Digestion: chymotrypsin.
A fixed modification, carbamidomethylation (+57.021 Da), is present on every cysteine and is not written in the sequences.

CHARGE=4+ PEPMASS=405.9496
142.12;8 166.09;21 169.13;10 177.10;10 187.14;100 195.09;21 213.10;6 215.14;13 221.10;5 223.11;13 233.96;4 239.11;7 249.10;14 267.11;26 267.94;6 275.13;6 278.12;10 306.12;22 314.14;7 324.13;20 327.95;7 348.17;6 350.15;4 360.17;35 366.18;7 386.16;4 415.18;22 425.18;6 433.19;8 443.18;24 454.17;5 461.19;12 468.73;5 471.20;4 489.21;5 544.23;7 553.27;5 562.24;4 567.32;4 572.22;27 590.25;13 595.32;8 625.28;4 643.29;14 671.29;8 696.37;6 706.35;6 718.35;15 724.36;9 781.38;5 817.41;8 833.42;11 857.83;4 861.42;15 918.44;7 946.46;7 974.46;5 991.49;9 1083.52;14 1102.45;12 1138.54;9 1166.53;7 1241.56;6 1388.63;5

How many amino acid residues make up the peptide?
Peptide length = 14 residues.

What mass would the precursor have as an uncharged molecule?
(m/z − 1.00728) × 4 = 1619.769 Da.

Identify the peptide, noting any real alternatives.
{"TIEGHHEVKTEHGF": 0.99}

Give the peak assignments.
[(166.09, "y1+"), (187.14, "a2+"), (215.14, "b2+"), (223.11, "y2+"), (306.12, "internal EGH-H2O"), (324.13, "internal EGH"), (348.17, "internal HEV-H2O"), (360.17, "y3+"), (366.18, "internal HEV"), (425.18, "internal TEHG"), (461.19, "internal EGHH"), (471.20, "y4-H2O+"), (489.21, "y4+"), (590.25, "y5+"), (718.35, "y6+"), (817.41, "y7+"), (946.46, "y8+"), (1083.52, "y9+"), (1388.63, "y12-H2O+")]

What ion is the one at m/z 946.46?
m/z 946.46 is due to y8+, that is, the last 8 residues (EVKTEHGF), charge 1+.

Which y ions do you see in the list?
y1, y2, y3, y4, y5, y6, y7, y8 and y9.